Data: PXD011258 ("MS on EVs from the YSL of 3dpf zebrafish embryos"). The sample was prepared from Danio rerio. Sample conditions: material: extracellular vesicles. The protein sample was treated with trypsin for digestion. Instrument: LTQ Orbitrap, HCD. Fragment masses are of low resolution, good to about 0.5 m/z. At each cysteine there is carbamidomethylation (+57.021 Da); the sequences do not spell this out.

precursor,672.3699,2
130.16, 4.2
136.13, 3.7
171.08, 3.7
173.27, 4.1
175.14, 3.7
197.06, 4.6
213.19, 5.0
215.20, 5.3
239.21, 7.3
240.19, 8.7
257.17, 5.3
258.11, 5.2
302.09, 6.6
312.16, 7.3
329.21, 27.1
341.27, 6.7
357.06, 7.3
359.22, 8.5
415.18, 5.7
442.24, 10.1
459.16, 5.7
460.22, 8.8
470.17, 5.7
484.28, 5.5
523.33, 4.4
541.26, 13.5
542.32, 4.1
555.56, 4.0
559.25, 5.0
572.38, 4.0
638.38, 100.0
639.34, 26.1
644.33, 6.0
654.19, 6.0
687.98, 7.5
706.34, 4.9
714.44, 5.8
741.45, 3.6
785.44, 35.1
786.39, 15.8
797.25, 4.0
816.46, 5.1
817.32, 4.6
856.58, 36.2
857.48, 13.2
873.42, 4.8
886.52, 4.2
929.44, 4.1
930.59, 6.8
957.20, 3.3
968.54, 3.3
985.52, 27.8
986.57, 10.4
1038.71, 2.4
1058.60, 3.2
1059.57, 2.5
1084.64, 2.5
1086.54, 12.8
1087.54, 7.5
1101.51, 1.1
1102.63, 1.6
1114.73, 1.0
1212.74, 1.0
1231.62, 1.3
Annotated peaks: 175.14 y_1 | 329.21 y_3 | 442.24 y_4 | 638.38 y_6 | 785.44 y_7 | 856.58 y_8 | 985.52 y_9 | 1086.54 y_10 | 258.11 b_3 | 359.22 b_4 | 559.25 b_6 | 706.34 b_7 | 312.16 y_3-NH3 | 523.33 y_5-H2O | 968.54 y_9-NH3 | 240.19 b_3-H2O | 341.27 b_4-H2O | 470.17 b_5-H2O | 460.22 a_5 | 1084.64 a_11 | 541.26 y_5 or b_6-H2O | 639.34 y_6 isotope | 786.39 y_7 isotope | 857.48 y_8 isotope | 986.57 y_9 isotope | 1087.54 y_10 isotope
ID: GSLTEAFPVLPGR
ID confidence: 99%
Modified residues: none; Formula: C61H98N16O18; Calculated monoisotopic mass: 1342.7245 Da; Precursor mass error: +0.6 ppm; Explained intensity: 71%; Bond coverage: 8 of 12; Measured neutral mass: 1342.725 Da